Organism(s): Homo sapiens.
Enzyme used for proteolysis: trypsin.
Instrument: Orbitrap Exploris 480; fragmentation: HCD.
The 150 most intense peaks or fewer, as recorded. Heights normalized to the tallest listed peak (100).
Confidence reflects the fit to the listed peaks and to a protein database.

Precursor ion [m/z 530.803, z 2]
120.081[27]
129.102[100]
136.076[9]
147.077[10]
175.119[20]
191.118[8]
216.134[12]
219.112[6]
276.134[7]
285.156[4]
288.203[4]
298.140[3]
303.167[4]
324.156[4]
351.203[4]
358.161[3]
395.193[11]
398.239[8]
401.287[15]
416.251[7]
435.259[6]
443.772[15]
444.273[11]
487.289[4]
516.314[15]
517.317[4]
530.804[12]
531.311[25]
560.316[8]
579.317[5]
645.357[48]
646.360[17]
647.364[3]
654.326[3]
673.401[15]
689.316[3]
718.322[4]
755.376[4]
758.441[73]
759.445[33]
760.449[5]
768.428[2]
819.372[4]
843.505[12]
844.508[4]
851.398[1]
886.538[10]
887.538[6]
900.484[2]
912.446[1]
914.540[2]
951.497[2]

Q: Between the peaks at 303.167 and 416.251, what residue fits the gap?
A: Observed 113.084, residue mass 113.084, matched to leucine or isoleucine (L/I).

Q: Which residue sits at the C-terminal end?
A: Arginine, R.

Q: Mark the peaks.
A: 175.119 is y1, 288.203 is y2, 401.287 is y3, 516.314 is y4, 645.357 is y5, 758.441 is y6, 886.538 is y7, 443.772 is y7++, 487.289 is y8++, 303.167 is b3, 416.251 is b4, 435.259 is y7-NH3++, 285.156 is b3-H2O, 398.239 is b4-H2O, 147.077 is a2, 530.804 is precursor++, 216.134 is internal SK, 358.161 is internal LED, 444.273 is y7++ isotope, 517.317 is y4 isotope, 646.360 is y5 isotope, 647.364 is y5 2nd isotope, 759.445 is y6 isotope, 760.449 is y6 2nd isotope, 887.538 is y7 isotope

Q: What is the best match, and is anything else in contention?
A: SSKLEDLLR 0.99

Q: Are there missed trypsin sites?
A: After K3; 1 in total.

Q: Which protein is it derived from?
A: X-ray repair cross-complementing protein 6 (XRCC6, P12956), residues 236 to 244.

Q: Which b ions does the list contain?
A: b3 and b4.